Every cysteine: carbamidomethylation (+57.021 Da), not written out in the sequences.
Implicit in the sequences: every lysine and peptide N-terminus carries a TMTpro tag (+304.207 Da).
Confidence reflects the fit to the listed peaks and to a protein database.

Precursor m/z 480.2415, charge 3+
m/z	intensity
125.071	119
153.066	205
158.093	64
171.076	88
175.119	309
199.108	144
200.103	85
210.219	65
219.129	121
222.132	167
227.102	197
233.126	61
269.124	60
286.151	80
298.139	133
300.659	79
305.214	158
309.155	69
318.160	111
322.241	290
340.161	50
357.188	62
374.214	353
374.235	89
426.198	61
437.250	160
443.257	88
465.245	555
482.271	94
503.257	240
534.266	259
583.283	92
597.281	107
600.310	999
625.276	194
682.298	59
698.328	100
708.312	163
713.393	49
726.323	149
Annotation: 175.119 -> y1, 374.214 -> y3, 503.257 -> y4, 600.310 -> y5, 300.659 -> y5++, 713.393 -> y6, 465.245 -> b1, 625.276 -> b2, 726.323 -> b3, 158.093 -> y1-NH3, 286.151 -> y2-NH3, 357.188 -> y3-NH3, 583.283 -> y5-NH3, 708.312 -> b3-H2O, 437.250 -> a1, 597.281 -> a2, 698.328 -> a3, 199.108 -> int(PE-CO), 200.103 -> int(AQ), 227.102 -> int(PE), 298.139 -> int(PEA), 426.198 -> int(PEAQ), 305.214 -> intact tag
Peptide candidates:
* CCTLPEAQR (0.99)
Modifications: only the fixed ones
Molecular formula: C52[13C]7H100N16[15N]2O19S2
Calculated monoisotopic mass: 1437.7029 Da
Precursor mass error: -0.2 ppm
Share of listed intensity explained: 69%
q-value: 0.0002
From protein: Albumin (Alb, P02770)
Protein's organism: Rattus norvegicus
Residues the ladder does not order: A7-Q8

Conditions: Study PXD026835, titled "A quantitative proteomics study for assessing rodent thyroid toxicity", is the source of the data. Sample source (organism): Rattus norvegicus. Sample conditions: strain: Wistar (RjHan:WI), male; material: liver; fraction: 2. The enzyme used for digestion was trypsin. Run on Q Exactive HF, fragmented with HCD.